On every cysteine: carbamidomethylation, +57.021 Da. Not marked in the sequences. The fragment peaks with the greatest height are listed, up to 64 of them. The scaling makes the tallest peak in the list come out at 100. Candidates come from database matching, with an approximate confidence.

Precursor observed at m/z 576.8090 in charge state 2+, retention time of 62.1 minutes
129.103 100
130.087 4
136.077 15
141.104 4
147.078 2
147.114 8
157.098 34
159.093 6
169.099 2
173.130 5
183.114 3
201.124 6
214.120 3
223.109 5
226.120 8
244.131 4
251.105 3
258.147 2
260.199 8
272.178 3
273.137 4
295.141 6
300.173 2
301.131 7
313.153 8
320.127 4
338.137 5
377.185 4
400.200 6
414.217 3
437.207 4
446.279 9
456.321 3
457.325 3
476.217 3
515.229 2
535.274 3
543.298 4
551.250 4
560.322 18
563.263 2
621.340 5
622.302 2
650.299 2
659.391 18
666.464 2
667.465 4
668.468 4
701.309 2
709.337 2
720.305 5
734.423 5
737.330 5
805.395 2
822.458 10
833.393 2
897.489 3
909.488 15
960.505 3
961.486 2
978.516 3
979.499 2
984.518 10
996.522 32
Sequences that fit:
1) (carb)-ISSYVNWIK - 0.85
Calculated monoisotopic mass: 1151.5975 Da
Precursor mass error: +5.1 ppm
Intensity explained: 77%
Measured neutral mass: 1151.603 Da
Order not shown by the fragments: none
Assigned peaks: y1+ (147.114) | y2+ (260.199) | y3+ (446.279) | y4+ (560.322) | y5+ (659.391) | y6+ (822.458) | y7+ (909.488) | y8+ (996.522) | b1+ (157.098) | b2+ (244.131) | y1-NH3+ (130.087) | y4-NH3+ (543.298) | y8-H2O+ (978.516) | y8-NH3+ (979.499) | b2-H2O+ (226.120) | b3-H2O+ (313.153) | b4-H2O+ (476.217) | a1+ (129.103) | internal-VN (214.120) | internal-SY-CO (223.109) | internal-SY (251.105) | internal-WI-CO (272.178) | internal-NW-CO (273.137) | internal-WI (300.173) | internal-NW (301.131) | internal-SSY-H2O (320.127) | internal-SSY (338.137) | internal-YVN (377.185) | internal-VNW (400.200) | internal-NWI (414.217) | internal-SSYV (437.207) | internal-YVNW (563.263) | imm Y (136.077) | imm W (159.093)

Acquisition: The digestion used trypsin. Spectra from Orbitrap Exploris 480, fragmentation method HCD.